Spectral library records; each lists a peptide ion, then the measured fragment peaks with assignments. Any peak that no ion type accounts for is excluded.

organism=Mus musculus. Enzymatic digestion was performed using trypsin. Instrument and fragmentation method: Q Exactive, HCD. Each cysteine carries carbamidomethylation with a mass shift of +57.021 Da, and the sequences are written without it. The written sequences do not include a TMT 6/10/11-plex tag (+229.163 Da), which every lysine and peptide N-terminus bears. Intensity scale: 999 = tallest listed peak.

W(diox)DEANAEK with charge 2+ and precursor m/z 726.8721
    ion at 230.170, 999 [cleaved tag]
    ion at 376.276, 482 [y1]
    ion at 420.245, 126 [a1]
    ion at 448.239, 211 [b1]
    ion at 487.308, 48 [y2-H2O]
    ion at 505.318, 143 [y2]
    ion at 563.267, 502 [b2]
    ion at 576.356, 169 [y3]
    ion at 664.314, 101 [a3]
    ion at 673.372, 55 [y4-NH3]
    ion at 690.399, 116 [y4]
    ion at 692.309, 225 [b3]
    ion at 718.364, 47 [prec-NH3^2+]
    ion at 718.864, 48 [prec-NH3^2+ iso1]
    ion at 735.350, 41 [a4]
    ion at 761.435, 125 [y5]
    ion at 763.347, 110 [b4]
    ion at 849.397, 45 [a5]
    ion at 877.389, 236 [b5]
    ion at 890.478, 100 [y6]
    ion at 920.429, 42 [a6]
    ion at 948.426, 108 [b6]
    ion at 1005.507, 41 [y7]
    ion at 1077.469, 110 [b7]
Estimated probability: 0.90

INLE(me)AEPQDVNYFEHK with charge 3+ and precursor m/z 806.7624
    ion at 102.055, 59 [imm E]
    ion at 110.072, 243 [imm H]
    ion at 120.081, 123 [imm F]
    ion at 136.076, 188 [imm Y]
    ion at 198.124, 59 [internal PQ-CO]
    ion at 226.119, 299 [internal PQ]
    ion at 230.170, 847 [cleaved tag]
    ion at 244.093, 105 [internal QD]
    ion at 257.171, 253 [y2^2+]
    ion at 312.687, 90 [y3-H2O^2+]
    ion at 315.260, 140 [a1]
    ion at 341.146, 814 [internal PQD]
    ion at 343.254, 183 [b1]
    ion at 376.276, 788 [y1]
    ion at 440.214, 79 [internal PQDV]
    ion at 457.298, 315 [b2]
    ion at 513.335, 667 [y2]
    ion at 542.387, 173 [a3]
    ion at 554.258, 68 [internal PQDVN]
    ion at 570.382, 481 [b3]
    ion at 624.367, 157 [y3-H2O]
    ion at 642.378, 203 [y3]
    ion at 685.445, 54 [a4]
    ion at 713.440, 559 [b4]
    ion at 784.477, 454 [b5]
    ion at 789.446, 233 [y4]
    ion at 885.525, 161 [a6]
    ion at 913.520, 999 [b6]
    ion at 952.510, 96 [y5]
    ion at 1066.553, 82 [y6]
    ion at 1253.660, 65 [b9]
Estimated probability: 0.90

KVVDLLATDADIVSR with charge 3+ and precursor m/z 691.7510
    ion at 158.093, 48 [y1-NH3]
    ion at 175.119, 190 [y1]
    ion at 230.171, 293 [cleaved tag]
    ion at 245.125, 41 [y2-NH3]
    ion at 294.218, 90 [b1^2+]
    ion at 343.752, 120 [b2^2+]
    ion at 393.286, 52 [b3^2+]
    ion at 450.800, 999 [b4^2+]
    ion at 474.304, 261 [y4]
    ion at 507.342, 210 [b5^2+]
    ion at 563.885, 140 [b6^2+]
    ion at 599.403, 76 [b7^2+]
    ion at 660.369, 137 [y6]
    ion at 707.441, 32 [b9^2+]
    ion at 707.943, 51 [b9^2+ iso1]
    ion at 775.399, 29 [y7]
    ion at 800.474, 56 [b11^2+]
    ion at 876.445, 63 [y8]
    ion at 900.595, 58 [b4]
    ion at 947.480, 79 [y9]
    ion at 1173.654, 36 [y11]
    ion at 1174.655, 40 [y11 iso1]
Estimated probability: 0.99